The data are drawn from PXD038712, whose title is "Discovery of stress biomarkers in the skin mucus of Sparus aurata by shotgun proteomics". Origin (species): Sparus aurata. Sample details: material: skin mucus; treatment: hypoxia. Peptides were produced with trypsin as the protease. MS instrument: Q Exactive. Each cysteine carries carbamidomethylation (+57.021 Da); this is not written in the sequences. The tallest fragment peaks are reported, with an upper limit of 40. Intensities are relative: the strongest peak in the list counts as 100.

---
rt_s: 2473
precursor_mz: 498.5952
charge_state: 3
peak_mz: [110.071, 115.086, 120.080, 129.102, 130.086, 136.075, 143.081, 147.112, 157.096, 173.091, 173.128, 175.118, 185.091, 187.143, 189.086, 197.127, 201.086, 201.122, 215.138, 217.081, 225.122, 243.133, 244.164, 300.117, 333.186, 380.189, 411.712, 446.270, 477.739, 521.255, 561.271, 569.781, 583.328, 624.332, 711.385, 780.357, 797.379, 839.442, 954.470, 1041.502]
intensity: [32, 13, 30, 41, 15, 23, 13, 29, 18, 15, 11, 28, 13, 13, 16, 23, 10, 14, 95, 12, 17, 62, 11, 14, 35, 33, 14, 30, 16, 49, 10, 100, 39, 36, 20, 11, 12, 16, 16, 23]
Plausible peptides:
1. ELIPSDQQHLSAR (0.99)
Mods: none; Precursor mass error: +0.2 ppm; From protein: Crystallin, lambda 1 (CRYL1, A0A671UE50); Neutral mass: 1492.764 Da
Assignments: 175.118 -> y1 +R, 333.186 -> y3 +SA, 446.270 -> y4 +L, 583.328 -> y5 +H, 711.385 -> y6 +Q, 839.442 -> y7 +Q, 954.470 -> y8 +D, 477.739 -> y8^2+, 1041.502 -> y9 +S, 521.255 -> y9^2+, 569.781 -> y10^2+ +P, 380.189 -> y10^3+, 243.133 -> b2 +EL, 411.712 -> y7-NH3^2+, 561.271 -> y10-NH3^2+, 225.122 -> b2-H2O, 215.138 -> a2, 157.096 -> internal-PS-CO, 173.128 -> internal-LS-CO, 185.091 -> internal-PS, 201.122 -> internal-LS, 300.117 -> internal-PSD, 110.071 -> imm H